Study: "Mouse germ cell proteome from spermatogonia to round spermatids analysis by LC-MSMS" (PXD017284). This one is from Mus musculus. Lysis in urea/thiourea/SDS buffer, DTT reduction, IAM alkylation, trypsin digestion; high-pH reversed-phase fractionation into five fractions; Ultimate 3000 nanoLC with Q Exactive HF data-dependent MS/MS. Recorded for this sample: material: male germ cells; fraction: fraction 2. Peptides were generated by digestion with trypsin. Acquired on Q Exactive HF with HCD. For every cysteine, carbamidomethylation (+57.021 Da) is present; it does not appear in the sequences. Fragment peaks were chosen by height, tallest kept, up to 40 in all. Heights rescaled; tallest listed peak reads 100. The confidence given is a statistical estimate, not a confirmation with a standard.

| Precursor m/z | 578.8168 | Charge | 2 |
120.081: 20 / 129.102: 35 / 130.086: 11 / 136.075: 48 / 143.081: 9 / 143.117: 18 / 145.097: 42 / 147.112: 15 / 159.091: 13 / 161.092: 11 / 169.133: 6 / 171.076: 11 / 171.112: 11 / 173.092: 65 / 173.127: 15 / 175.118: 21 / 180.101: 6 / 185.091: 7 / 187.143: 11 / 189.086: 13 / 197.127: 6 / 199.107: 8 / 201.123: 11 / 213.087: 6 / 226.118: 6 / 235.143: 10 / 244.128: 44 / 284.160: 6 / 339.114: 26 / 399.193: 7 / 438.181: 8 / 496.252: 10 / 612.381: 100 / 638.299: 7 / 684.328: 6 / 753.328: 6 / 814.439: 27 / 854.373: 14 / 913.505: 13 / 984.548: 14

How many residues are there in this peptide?
11 residues.

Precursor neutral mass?
Result 1155.619 Da; calc: (m/z − 1.00728) × 2.

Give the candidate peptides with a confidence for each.
TAAVSDPINLR, probability 99%

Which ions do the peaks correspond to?
143.081,internal AA
143.117,internal AV-CO
145.097,a2
171.112,internal AV
173.092,b2
175.118,y1
185.091,internal DP-CO
213.087,internal DP
226.118,b3-H2O
244.128,b3
612.381,y5
814.439,y7
913.505,y8
984.548,y9

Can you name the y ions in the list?
y1, y5, y7, y8 and y9.

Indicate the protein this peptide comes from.
Protein DOP1B (Dop1b, Q3UHQ6), residues 1603 to 1613.